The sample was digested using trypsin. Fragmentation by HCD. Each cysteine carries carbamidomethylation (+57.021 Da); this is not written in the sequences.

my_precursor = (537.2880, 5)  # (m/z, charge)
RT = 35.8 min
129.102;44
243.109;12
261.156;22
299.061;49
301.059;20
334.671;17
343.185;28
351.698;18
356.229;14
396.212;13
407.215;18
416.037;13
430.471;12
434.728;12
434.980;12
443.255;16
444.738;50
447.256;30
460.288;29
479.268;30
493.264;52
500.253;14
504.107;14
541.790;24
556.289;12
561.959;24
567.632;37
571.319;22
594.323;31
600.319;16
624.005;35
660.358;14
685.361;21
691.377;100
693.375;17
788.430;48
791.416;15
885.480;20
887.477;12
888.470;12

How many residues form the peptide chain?
Number of residues: 24.

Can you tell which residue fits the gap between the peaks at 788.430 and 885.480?
The distance between the peaks is 97.050, which fits the residue mass of proline (P), 97.053.

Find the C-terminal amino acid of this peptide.
K (lysine).

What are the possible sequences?
* KINSQNQPTGIHREPPPPPFSVNK (99%)

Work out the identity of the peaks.
y1-H2O 129.10 | internal-QN 243.11 | y2 261.16 | b6-NH3(2+) 334.67 | b6(2+) 343.19 | b3 356.23 | b7(2+) 407.22 | y8-NH3(2+) 434.73 | y4 447.26 | b15(3+) 567.63 | b5 571.32 | y5 594.32 | y17(3+) 624.01 | b6 685.36 | y6 691.38 | y7 788.43 | y8 885.48

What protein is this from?
Inositol polyphosphate 5-phosphatase OCRL (OCRL, Q01968), residues 163 to 186.

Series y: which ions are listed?
y2, y4, y5, y6, y7, y8 and y17.